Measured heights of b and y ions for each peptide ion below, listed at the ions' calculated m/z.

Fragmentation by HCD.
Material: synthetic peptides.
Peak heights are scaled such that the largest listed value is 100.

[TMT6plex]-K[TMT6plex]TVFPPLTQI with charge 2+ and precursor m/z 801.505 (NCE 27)
#1 (260.160,14%) (y2)
#2 (361.208,17%) (y3)
#3 (516.336,26%) (b5²⁺)
#4 (564.863,2%) (b6²⁺)
#5 (571.345,6%) (y5)
#6 (587.428,6%) (b1)
#7 (621.405,59%) (b7²⁺)
#8 (668.398,100%) (y6)
#9 (671.929,78%) (b8²⁺)
#10 (688.476,4%) (b2)
#11 (735.958,95%) (b9²⁺)
#12 (787.544,17%) (b3)
#13 (815.466,9%) (y7)
#14 (934.613,91%) (b4)
#15 (1031.665,3%) (b5)
#16 (1241.802,18%) (b7)
#17 (1342.850,12%) (b8)

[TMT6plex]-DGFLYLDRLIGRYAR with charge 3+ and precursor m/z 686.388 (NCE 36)
#1 (175.119,60%) (y1)
#2 (246.156,7%) (y2)
#3 (345.197,44%) (b1)
#4 (402.219,9%) (b2)
#5 (409.219,14%) (y3)
#6 (424.759,42%) (y7²⁺)
#7 (502.809,100%) (y8²⁺)
#8 (549.287,40%) (b3)
#9 (560.323,2%) (y9²⁺)
#10 (605.327,47%) (b8²⁺)
#11 (616.865,2%) (y10²⁺)
#12 (622.342,5%) (y5)
#13 (661.869,7%) (b9²⁺)
#14 (662.371,70%) (b4)
#15 (718.411,26%) (b10²⁺)
#16 (735.426,7%) (y6)
#17 (746.922,7%) (b11²⁺)
#18 (824.972,7%) (b12²⁺)
#19 (825.434,40%) (b5)
#20 (856.983,16%) (y14²⁺)
#21 (938.518,9%) (b6)
#22 (942.022,47%) (b14²⁺)
#23 (1053.545,44%) (b7)

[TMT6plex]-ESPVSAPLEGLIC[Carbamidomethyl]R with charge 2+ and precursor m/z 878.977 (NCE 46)
#1 (175.119,50%) (y1)
#2 (335.150,16%) (y2)
#3 (359.213,100%) (b1)
#4 (446.245,60%) (b2)
#5 (448.234,9%) (y3)
#6 (543.298,10%) (b3)
#7 (561.318,5%) (y4)
#8 (618.339,44%) (y5)
#9 (642.366,28%) (b4)
#10 (729.398,40%) (b5)
#11 (747.382,5%) (y6)
#12 (800.435,33%) (b6)
#13 (860.466,3%) (y7)
#14 (897.488,3%) (b7)
#15 (957.519,15%) (y8)
#16 (1010.572,3%) (b8)
#17 (1028.556,5%) (y9)
#18 (1115.588,7%) (y10)
#19 (1139.615,2%) (b9)
#20 (1196.636,3%) (b10)
#21 (1214.656,2%) (y11)
#22 (1311.709,6%) (y12)
#23 (1398.741,4%) (y13)

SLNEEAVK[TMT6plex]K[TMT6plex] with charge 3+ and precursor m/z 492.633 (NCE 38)
#1 (201.123,22%) (b2)
#2 (315.166,3%) (b3)
#3 (367.270,37%) (y2²⁺)
#4 (376.276,39%) (y1)
#5 (416.805,42%) (y3²⁺)
#6 (452.323,88%) (y4²⁺)
#7 (516.845,75%) (y5²⁺)
#8 (581.366,53%) (y6²⁺)
#9 (638.387,100%) (y7²⁺)
#10 (733.534,3%) (y2)

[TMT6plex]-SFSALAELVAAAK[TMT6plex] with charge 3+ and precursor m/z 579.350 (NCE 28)
#1 (295.197,2%) (y4²⁺)
#2 (344.731,3%) (y5²⁺)
#3 (376.276,52%) (y1)
#4 (447.313,83%) (y2)
#5 (518.350,89%) (y3)
#6 (589.387,100%) (y4)
#7 (622.340,9%) (b4)
#8 (688.456,27%) (y5)
#9 (735.424,24%) (b5)
#10 (801.540,3%) (y6)
#11 (806.461,16%) (b6)
#12 (935.504,79%) (b7)
#13 (1048.588,25%) (b8)

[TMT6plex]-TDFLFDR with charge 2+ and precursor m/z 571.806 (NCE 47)
#1 (175.119,100%) (y1)
#2 (290.146,9%) (y2)
#3 (331.218,9%) (b1)
#4 (437.214,5%) (y3)
#5 (446.245,95%) (b2)
#6 (550.298,5%) (y4)
#7 (593.313,38%) (b3)
#8 (697.367,19%) (y5)
#9 (706.397,8%) (b4)
#10 (812.394,2%) (y6)
#11 (968.493,2%) (b6)

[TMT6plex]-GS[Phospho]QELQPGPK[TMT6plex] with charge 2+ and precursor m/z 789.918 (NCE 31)
#1 (287.192,9%) (b1)
#2 (376.276,6%) (y1)
#3 (454.190,4%) (b2)
#4 (473.328,24%) (y2)
#5 (530.350,13%) (y3)
#6 (627.403,100%) (y4)
#7 (711.291,7%) (b4)
#8 (755.461,4%) (y5)
#9 (824.375,6%) (b5)
#10 (868.545,4%) (y6)
#11 (952.434,9%) (b6)
#12 (997.588,2%) (y7)
#13 (1125.646,2%) (y8)

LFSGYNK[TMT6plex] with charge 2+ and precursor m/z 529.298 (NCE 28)
#1 (261.160,47%) (b2)
#2 (348.192,11%) (b3)
#3 (355.705,4%) (y4²⁺)
#4 (376.276,48%) (y1)
#5 (399.221,25%) (y5²⁺)
#6 (405.213,3%) (b4)
#7 (472.756,17%) (y6²⁺)
#8 (490.319,79%) (y2)
#9 (653.382,19%) (y3)
#10 (710.403,40%) (y4)
#11 (797.435,100%) (y5)
#12 (944.504,3%) (y6)